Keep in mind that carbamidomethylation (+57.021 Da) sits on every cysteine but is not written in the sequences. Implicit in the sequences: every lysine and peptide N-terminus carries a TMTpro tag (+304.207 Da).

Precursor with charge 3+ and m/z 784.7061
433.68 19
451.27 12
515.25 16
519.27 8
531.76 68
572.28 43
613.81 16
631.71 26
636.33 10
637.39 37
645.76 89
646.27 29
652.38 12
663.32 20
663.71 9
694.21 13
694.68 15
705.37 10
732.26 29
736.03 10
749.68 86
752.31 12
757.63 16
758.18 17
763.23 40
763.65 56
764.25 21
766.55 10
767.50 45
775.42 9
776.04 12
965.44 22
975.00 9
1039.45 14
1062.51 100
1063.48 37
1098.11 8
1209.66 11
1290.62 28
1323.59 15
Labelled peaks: [(519.27, "y5"), (705.37, "y7 +SV"), (965.44, "y9 +PY"), (1062.51, "y10 +P"), (531.76, "y10++"), (1209.66, "y11 +F"), (1323.59, "y12 +N"), (752.31, "b3 +YM[Oxidation]H"), (433.68, "b4++ +N"), (515.25, "b5++ +Y"), (572.28, "b6++ +N"), (1290.62, "b7 +F"), (645.76, "b7++"), (694.68, "b8++ +P"), (1063.48, "y10 M+1")]
Best hit: YM[Oxidation]HNYNFPPYSVGETGR [99%]
Chemical formula: C100[13C]7H151N25[15N]2O31S | Calculated mass: 2351.0966 Da | Precursor mass error: -0.0 ppm | Explained intensity: 46% | Protein match: Polyribonucleotide nucleotidyltransferase (pnp, A0ABY3WHJ1) | Taxon: Streptomyces formicae | Order not shown by the fragments: Y1-H3, P9-Y10, S11-V12, G13-R17

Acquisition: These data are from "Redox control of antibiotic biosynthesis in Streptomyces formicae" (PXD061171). This one is from Streptomyces formicae. The sample: material: whole-cell biomass; medium: SFM agar; time: 5 days growth. Digestion: trypsin. Mass spectrometer Orbitrap Eclipse, fragmentation CID. Fragment masses are of low resolution, good to about 0.5 m/z.